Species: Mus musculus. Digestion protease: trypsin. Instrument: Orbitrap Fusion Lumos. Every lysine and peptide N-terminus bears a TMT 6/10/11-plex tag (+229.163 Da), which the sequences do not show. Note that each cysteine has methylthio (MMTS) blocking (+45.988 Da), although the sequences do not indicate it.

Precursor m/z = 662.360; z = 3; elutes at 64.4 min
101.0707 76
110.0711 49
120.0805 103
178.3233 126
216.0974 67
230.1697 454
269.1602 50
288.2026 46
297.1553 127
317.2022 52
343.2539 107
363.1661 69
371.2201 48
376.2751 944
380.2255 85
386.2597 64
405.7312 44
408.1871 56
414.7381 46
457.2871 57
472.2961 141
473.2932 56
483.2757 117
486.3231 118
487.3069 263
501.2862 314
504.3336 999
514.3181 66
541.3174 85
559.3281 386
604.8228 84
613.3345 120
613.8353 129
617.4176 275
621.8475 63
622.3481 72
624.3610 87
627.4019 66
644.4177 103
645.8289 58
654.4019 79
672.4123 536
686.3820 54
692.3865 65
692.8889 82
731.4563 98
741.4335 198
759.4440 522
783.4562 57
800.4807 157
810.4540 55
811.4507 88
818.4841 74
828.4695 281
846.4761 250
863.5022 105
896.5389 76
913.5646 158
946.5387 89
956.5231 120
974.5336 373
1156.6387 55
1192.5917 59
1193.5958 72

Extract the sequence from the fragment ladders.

The precursor ion at m/z 662.360 carries charge 3+, so its neutral mass is 1984.058 Da.

y series, C-terminal residue first, counted from water plus a proton (19.018):
y1 376.2751: +357.2573 = K(+229.16)
y2 504.3336: +128.0585 = Q
y3 617.4176: +113.0840 = L/I
y4 731.4563: +114.0387 = N
MH+ exceeds the last y ion by 1253.61, corresponding to residues not identified by this step

b series, read from the N-terminus, beginning at a proton (1.007):
b1 343.2539: +342.2466 = L/I with the terminal +229.16
b2 472.2961: +129.0422 = E
b3 559.3281: +87.0320 = S
b4 672.4123: +113.0842 = L/I
b5 759.4440: +87.0317 = S
b6 846.4761: +87.0321 = S
b7 974.5336: +128.0575 = Q

Given the precursor mass, the b ion at 974.5336 and the y ion at 731.4563 break bonds that are 280.08 apart: residues not identified by this step

What the steps support is LESLSSQ(280.08 Da)NLQK; they leave the rest open. Read L as L or I.

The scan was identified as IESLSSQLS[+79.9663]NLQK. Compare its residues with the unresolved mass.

The gap of 280.08 is LS[+79.9663], calculated 280.082.
The peptide's calculated mass is 1984.065 Da.

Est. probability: 99%
What each peak is:
immonium Q: 101.0707
int(SQ): 216.0974
tag ion: 230.1697
b(1): 343.2539
y(1): 376.2751
y(6)-H3PO4^2: 457.2871
b(2): 472.2961
y(2)-H2O: 486.3231
y(2)-NH3: 487.3069
y(2): 504.3336
b(3)-H2O: 541.3174
b(3): 559.3281
y(3): 617.4176
a(4): 644.4177
b(4)-H2O: 654.4019
b(4): 672.4123
y(4): 731.4563
b(5)-H2O: 741.4335
b(5): 759.4440
y(5)-H3PO4: 800.4807
a(6): 818.4841
b(6)-H2O: 828.4695
b(6): 846.4761
y(6)-H3PO4: 913.5646
a(7): 946.5387
b(7)-H2O: 956.5231
b(7): 974.5336
b(9)-H3PO4: 1156.6387